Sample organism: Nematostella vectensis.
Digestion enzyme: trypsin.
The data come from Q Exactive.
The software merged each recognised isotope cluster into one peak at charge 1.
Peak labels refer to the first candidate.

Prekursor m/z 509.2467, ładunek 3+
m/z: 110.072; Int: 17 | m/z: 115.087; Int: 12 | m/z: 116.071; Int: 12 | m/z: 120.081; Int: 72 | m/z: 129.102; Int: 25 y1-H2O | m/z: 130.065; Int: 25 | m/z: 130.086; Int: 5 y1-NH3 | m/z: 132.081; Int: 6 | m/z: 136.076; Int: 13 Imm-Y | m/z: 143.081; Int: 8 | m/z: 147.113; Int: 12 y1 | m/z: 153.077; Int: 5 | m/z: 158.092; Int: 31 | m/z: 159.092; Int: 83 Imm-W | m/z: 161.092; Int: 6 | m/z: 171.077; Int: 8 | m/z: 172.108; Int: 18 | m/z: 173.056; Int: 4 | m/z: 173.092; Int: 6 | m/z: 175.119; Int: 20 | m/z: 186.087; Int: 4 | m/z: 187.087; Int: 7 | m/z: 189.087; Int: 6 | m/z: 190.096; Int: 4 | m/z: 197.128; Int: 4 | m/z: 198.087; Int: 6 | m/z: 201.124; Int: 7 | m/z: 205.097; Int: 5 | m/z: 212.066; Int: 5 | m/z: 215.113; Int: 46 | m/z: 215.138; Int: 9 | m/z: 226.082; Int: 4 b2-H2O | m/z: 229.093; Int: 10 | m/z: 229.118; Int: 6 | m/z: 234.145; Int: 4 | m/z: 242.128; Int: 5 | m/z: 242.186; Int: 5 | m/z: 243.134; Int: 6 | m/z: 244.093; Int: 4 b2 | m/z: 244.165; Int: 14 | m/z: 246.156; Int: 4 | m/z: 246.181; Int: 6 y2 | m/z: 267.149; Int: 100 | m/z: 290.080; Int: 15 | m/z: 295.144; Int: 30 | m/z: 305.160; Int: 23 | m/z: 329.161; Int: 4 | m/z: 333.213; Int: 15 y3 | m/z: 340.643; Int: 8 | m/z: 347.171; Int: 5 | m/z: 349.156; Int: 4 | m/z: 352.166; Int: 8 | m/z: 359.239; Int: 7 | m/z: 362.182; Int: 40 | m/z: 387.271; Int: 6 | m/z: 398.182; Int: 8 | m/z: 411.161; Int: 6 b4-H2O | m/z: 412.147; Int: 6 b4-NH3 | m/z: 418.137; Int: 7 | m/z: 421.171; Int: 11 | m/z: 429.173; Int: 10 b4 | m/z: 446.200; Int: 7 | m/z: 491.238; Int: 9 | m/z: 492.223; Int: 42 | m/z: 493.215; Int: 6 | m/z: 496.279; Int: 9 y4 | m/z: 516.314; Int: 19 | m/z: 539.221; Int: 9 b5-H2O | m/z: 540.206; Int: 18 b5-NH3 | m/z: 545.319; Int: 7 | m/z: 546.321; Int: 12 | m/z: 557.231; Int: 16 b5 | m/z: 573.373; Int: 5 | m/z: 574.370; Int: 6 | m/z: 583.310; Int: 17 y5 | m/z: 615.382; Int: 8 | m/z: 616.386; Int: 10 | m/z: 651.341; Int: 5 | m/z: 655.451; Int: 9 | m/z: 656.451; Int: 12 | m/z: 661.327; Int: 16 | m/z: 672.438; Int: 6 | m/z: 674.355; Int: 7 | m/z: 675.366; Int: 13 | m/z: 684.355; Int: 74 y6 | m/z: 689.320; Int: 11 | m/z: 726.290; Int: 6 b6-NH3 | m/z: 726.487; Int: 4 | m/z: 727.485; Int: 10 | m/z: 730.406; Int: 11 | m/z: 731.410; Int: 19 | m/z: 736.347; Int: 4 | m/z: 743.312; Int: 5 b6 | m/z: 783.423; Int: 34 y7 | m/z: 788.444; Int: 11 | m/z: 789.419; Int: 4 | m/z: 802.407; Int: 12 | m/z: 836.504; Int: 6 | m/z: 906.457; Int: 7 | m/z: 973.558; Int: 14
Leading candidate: QDANQWVTSYSVK, probability 99%
Modifications: none | Chemical formula: C67H100N18O23 | Share of listed intensity explained: 27% | Backbone bonds with an ion: 10 of 12 | Source protein: Uncharacterized protein (NEMVEDRAFT_v1g247592, A7SV43) | Location: 1044-1056 | Order not fixed by the main ion series: Q1-D2, A3-N4